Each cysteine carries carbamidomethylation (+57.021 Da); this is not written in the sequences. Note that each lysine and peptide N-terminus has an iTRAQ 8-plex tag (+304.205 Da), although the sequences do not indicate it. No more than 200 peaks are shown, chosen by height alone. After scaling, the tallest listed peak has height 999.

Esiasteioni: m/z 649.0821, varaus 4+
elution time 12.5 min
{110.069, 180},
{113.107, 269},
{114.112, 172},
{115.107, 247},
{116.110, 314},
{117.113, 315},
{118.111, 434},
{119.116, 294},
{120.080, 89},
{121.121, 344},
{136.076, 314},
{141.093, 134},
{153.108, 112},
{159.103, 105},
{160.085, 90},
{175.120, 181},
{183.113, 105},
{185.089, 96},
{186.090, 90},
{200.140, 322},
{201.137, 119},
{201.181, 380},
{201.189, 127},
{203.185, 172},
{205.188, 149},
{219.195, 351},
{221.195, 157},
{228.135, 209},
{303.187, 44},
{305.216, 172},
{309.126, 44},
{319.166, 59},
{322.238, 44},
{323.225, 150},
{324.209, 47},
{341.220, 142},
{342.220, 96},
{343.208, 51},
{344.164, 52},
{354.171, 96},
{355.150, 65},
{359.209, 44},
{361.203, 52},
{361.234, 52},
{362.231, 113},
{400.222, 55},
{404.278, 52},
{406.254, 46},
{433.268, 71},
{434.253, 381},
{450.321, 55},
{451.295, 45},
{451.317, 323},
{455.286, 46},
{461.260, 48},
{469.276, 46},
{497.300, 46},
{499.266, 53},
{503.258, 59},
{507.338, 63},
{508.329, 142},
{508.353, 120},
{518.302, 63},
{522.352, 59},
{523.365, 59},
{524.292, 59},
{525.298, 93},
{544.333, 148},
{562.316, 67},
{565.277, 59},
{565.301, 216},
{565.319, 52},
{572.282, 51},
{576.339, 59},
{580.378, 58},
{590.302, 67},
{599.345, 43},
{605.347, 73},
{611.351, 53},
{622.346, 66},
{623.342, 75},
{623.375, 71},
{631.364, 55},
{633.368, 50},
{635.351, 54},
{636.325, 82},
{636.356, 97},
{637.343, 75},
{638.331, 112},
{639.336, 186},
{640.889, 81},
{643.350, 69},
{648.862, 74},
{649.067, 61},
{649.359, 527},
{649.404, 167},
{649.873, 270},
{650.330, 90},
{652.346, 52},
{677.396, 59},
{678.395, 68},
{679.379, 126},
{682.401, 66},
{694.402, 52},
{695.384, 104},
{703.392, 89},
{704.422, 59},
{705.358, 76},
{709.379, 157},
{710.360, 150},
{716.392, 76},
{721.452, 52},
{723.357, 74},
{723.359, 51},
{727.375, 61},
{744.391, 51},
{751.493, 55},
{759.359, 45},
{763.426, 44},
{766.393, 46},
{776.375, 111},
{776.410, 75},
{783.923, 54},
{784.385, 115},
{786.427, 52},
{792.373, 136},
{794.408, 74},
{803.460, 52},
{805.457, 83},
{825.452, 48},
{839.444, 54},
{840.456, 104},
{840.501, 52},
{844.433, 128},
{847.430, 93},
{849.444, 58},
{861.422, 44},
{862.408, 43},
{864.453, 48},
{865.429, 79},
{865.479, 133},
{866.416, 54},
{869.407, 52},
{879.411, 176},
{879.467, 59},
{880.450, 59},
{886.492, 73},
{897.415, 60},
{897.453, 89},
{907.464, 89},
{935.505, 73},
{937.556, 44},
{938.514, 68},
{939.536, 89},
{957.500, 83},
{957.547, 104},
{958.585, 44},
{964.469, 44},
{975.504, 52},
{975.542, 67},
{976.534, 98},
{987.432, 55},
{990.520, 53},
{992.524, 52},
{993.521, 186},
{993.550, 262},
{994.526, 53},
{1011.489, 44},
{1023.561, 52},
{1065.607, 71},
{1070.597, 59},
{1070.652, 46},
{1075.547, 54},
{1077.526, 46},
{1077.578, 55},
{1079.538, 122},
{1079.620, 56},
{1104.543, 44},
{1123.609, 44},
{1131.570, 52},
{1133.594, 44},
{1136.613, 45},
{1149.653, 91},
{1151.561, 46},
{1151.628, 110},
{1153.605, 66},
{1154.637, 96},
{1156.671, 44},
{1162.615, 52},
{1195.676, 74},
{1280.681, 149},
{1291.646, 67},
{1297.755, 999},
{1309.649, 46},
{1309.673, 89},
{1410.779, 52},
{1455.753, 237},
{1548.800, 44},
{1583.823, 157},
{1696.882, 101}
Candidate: EMASSSLQFNEQSENKR
Estimated probability: 99%
Molecular formula: C94[13C]14H177N31[15N]2O38S | Mass error: -2.7 ppm | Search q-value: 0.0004 | Protein's organism: Arachis hypogaea | Neutral mass: 2592.299 Da
Labelled peaks: 113.107 -> reporter, 114.112 -> reporter, 115.107 -> reporter, 116.110 -> reporter, 117.113 -> reporter, 118.111 -> reporter, 119.116 -> reporter, 121.121 -> reporter, 175.120 -> y1, 361.234 -> y3^2, 406.254 -> a1, 434.253 -> b1, 469.276 -> y5^2, 524.292 -> y6-H2O^2, 565.301 -> b2, 636.325 -> b3, 704.422 -> y3-NH3, 705.358 -> b4-H2O, 721.452 -> y3, 723.357 -> b4, 792.373 -> b5-H2O, 879.411 -> b6-H2O, 897.415 -> b6, 1065.607 -> y6, 1291.646 -> y8-NH3, 1455.753 -> y9, 1583.823 -> y10, 1696.882 -> y11

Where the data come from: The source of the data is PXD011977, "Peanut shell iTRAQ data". Species sampled: Arachis hypogaea. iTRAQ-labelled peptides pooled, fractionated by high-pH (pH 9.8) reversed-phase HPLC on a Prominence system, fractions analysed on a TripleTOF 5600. Sample conditions: run type: fraction series; material: shell; extract: high-pH reversed-phase peptide fraction; itraq channels: mixed treatment conditions. The peptides result from digestion with trypsin. Tandem mass spectra were obtained on TripleTOF 5600.